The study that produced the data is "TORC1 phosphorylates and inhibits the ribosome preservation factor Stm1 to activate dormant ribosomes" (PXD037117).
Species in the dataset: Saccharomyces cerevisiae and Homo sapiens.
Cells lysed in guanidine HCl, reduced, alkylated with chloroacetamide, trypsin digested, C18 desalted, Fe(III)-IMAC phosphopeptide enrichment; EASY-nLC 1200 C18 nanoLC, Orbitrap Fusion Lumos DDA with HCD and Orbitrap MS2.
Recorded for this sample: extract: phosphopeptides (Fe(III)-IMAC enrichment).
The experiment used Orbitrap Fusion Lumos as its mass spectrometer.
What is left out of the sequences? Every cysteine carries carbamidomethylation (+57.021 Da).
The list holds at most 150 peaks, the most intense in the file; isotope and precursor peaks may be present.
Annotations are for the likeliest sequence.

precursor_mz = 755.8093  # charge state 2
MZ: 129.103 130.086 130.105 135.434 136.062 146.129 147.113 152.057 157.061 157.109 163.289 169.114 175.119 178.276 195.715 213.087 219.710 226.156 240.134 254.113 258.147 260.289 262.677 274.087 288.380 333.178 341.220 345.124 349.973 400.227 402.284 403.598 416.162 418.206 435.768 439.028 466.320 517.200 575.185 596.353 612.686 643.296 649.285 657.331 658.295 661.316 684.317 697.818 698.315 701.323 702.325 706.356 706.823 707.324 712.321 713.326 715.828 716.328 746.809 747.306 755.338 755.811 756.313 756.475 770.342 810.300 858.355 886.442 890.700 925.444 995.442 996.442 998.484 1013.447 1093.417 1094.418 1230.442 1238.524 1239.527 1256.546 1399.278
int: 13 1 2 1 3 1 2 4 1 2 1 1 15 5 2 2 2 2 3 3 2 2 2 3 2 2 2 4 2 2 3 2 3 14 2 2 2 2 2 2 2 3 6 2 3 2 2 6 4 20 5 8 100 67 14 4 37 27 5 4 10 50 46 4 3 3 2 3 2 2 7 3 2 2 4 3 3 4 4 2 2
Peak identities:
y1 +R	175.12
y3 +QD	418.21
y6 +PAD	701.32
b2 +[Acetyl]-AC	274.09
b3 +A	345.12
b4 +A	416.16
b6 +AR	643.30
b7 +S[Phospho]	810.30
b10 +PAD	1093.42
y1-18	157.11
y7-98	770.34
b7-98	712.32
b10-98	995.44
b12-98	1238.52
prec-98^2	706.82
prec-18^2	746.81
prec^2	755.81
y6 M+1	702.33
prec-98^2 M+1	707.32
b7-98 M+1	713.33
prec-18^2 M+1	747.31
prec^2 M+1	756.31
b10-98 M+1	996.44
b10 M+1	1094.42
b12-98 M+1	1239.53
Call: [Acetyl]-ACAAARS[Phospho]PADQDR, very strong, 99%
Modified residues: acetylation on the N-terminus and phosphorylation on S7
Chemical formula: C55H92N21O25PS
Theoretical neutral mass: 1509.6032 Da
Order not shown by the fragments: A1-C2, A5-R6, P8-D10, Q11-D12